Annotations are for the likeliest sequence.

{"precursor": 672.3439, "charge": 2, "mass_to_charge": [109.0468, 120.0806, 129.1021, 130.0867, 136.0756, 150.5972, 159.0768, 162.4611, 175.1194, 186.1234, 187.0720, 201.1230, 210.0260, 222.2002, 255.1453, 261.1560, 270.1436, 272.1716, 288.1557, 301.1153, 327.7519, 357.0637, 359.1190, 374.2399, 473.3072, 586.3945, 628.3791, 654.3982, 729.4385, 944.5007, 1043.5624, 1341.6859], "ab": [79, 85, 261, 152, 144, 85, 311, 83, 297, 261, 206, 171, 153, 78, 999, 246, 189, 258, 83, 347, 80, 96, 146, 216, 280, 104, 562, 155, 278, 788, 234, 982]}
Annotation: 129.1021 = y1-H2O, 130.0867 = y1-NH3, 159.0768 = a2, 187.0720 = b2, 261.1560 = y2, 301.1153 = b3, 359.1190 = int(DDQ), 374.2399 = y3, 473.3072 = y4, 586.3945 = y5, 944.5007 = y8, 1043.5624 = y9
Ranking:
* DANVDDQIVLNK, 0.99
Modifications: none | Calculated mass: 1342.6729 Da | Error: +0.3 ppm | Explained intensity: 39% | Cleavages seen: 7 of 11 | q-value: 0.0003 | Observed mass: 1342.673 Da

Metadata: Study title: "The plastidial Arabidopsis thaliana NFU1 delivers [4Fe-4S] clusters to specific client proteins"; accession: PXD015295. Species: Arabidopsis thaliana. Experimental condition: material: seedlings; time: 14 days; extract: anti-GFP co-immunoprecipitate. Digested with trypsin. Instrument for these spectra: Q Exactive. Multiply charged fragments may be listed at their singly charged m/z, since the data were charge-deconvoluted.